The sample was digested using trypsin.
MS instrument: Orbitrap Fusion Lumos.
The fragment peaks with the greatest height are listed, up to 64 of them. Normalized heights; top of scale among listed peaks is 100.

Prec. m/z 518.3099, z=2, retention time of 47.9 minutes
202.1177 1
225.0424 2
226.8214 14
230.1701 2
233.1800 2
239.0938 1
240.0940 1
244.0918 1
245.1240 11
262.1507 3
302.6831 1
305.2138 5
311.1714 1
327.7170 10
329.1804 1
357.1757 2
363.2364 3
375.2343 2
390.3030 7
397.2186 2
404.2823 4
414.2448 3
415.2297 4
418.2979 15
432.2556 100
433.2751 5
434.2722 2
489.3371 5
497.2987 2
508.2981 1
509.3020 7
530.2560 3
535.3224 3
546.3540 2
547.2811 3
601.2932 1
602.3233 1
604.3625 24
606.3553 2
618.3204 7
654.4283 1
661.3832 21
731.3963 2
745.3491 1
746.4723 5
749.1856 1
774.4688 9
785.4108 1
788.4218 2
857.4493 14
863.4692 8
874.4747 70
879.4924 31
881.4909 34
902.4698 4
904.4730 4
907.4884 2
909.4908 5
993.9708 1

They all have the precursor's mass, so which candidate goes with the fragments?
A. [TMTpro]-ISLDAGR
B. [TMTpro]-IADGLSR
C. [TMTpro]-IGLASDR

B fits best.

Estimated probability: 99%
Annotation: 244.0918 (internal ADG); 245.1240 (y2-NH3); 262.1507 (y2); 305.2138 (cleaved tag); 357.1757 (internal ADGL); 375.2343 (y3); 390.3030 (a1); 414.2448 (y4-H2O); 415.2297 (y4-NH3); 418.2979 (b1); 432.2556 (y4); 489.3371 (b2); 509.3020 (p-H2O++); 530.2560 (y5-NH3); 547.2811 (y5); 601.2932 (y6-NH3); 604.3625 (b3); 618.3204 (y6); 661.3832 (b4); 746.4723 (a5); 774.4688 (b5)